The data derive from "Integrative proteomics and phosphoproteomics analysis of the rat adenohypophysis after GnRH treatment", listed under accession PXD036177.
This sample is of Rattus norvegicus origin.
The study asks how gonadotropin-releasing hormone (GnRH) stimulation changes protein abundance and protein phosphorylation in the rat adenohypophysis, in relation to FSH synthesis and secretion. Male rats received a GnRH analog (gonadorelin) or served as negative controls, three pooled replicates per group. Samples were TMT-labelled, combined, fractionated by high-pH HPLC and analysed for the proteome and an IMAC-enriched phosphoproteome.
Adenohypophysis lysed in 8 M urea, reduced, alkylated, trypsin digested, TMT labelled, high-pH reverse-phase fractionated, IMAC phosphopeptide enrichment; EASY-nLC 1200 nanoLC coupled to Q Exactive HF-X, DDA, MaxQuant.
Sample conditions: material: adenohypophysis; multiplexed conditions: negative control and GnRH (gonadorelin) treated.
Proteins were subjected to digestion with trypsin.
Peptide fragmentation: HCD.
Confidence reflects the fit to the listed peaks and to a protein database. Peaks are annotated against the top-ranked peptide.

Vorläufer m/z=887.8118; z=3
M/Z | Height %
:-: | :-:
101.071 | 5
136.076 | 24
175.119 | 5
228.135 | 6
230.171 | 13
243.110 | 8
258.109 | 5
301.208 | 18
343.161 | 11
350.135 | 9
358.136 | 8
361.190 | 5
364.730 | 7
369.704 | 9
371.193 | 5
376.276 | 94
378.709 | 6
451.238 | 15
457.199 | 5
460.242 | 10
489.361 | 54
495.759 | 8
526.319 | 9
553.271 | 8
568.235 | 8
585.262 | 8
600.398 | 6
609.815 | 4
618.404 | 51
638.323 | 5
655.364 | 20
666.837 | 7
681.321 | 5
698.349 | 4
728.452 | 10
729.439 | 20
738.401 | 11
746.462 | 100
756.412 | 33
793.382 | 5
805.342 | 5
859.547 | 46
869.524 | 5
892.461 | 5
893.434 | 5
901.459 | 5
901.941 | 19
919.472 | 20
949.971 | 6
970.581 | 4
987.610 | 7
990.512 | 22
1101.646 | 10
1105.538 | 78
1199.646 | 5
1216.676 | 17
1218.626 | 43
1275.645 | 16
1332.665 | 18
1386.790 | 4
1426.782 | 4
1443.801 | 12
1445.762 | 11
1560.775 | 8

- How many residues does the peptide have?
  20 residues.

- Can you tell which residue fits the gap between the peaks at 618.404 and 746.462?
  The difference is 128.058, which corresponds to glutamine (Q), residue mass 128.059.

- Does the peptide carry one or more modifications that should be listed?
  The answer is yes: a TMT 6/10/11-plex tag on the N-terminus and a TMT 6/10/11-plex tag on K20.

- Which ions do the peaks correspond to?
  376.28	y1 +K[TMT6plex]
489.36	y2 +I
618.40	y3 +E
746.46	y4 +Q
859.55	y5 +I
987.61	y6 +Q
1101.65	y7 +N
1216.68	y8 +D
1386.79	y10 +GL
1443.80	y11 +G
301.21	b1 +[TMT6plex]-A
526.32	b3 +PQ
655.36	b4 +E
756.41	b5 +T
919.47	b6 +Y
990.51	b7 +A
1105.54	b8 +D
1218.63	b9 +I
1275.65	b10 +G
1332.67	b11 +G
1445.76	b12 +L
1560.78	b13 +D
600.40	y3-H2O
728.45	y4-H2O
729.44	y4-NH3
364.73	y4-H2O^2
970.58	y6-NH3
1199.65	y8-NH3
1426.78	y11-NH3
738.40	b5-H2O
901.46	b6-H2O
228.14	internal IGG
243.11	internal NQ
258.11	internal QE
343.16	internal LDN
350.14	internal YAD
358.14	internal DNQ
371.19	internal IQE
101.07	imm Q
136.08	imm Y
230.17	intact tag

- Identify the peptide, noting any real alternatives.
    [TMT6plex]-APQETYADIGGLDNQIQEIK[TMT6plex]: 0.99